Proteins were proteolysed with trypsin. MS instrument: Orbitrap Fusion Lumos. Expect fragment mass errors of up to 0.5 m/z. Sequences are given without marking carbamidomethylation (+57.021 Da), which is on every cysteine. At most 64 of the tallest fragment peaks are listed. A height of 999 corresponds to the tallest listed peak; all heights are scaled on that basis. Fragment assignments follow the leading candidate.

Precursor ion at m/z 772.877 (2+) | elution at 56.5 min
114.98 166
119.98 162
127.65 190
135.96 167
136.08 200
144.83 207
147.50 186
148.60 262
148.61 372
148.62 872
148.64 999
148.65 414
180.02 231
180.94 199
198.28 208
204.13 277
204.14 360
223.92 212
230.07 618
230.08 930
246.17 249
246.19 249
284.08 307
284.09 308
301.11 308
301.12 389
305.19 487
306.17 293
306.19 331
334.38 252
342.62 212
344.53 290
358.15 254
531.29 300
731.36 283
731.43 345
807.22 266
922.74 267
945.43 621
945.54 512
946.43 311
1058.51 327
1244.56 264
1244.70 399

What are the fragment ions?
230.08 [b2], 246.19 [y2], 284.09 [b3-17], 301.12 [b3], 358.15 [b4], 531.29 [y5], 731.43 [y7], 945.43 [y9], 1058.51 [y10], 1244.70 [y12]

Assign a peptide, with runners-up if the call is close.
NDAGEIDVAEGDIVK, high, 99%

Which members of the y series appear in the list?
y2, y5, y7, y9, y10 and y12.

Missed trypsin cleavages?
No missed cleavages.

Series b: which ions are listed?
b2, b3 and b4.

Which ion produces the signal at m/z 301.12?
You are looking at b3 at m/z 301.12, which corresponds to the first 3 residues (NDA), charge 1+.